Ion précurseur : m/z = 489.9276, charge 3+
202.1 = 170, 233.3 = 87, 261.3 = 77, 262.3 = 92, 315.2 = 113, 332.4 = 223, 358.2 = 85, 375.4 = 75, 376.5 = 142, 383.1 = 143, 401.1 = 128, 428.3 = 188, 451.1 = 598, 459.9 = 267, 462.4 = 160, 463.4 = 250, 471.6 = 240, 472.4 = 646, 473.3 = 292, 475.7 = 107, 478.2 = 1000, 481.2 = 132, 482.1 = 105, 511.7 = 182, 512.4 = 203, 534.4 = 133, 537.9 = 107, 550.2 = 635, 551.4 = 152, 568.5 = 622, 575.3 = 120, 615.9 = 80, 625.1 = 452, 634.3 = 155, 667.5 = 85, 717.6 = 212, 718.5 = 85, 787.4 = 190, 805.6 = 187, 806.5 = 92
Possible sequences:
- SNILFETLSSQTK (prob. 99%)
Precursor error: -0.5 ppm | Bonds covered: 9 of 12 | Measured neutral mass: 1466.761 Da | Residues the ladder does not order: S1-N2, Q11-K13
Labelled peaks: 202.1 -> b2; 315.2 -> b3; 332.4 -> y6++; 358.2 -> y3-H2O; 376.5 -> y3; 383.1 -> y7++; 428.3 -> b4; 451.1 -> b8-H2O++; 459.9 -> b8++; 463.4 -> y4; 537.9 -> b10-H2O++; 550.2 -> y5; 551.4 -> y5 isotope; 568.5 -> y10-H2O++; 575.3 -> b5; 625.1 -> y11-H2O++; 634.3 -> y11++; 805.6 -> b7; 806.5 -> b7 isotope

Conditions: Species in the dataset: Bathymodiolus thermophilus and Bathymodiolus azoricus. The sample: material: gill tissue. The sample was digested using trypsin. Fragment masses are of low resolution, good to about 0.5 m/z.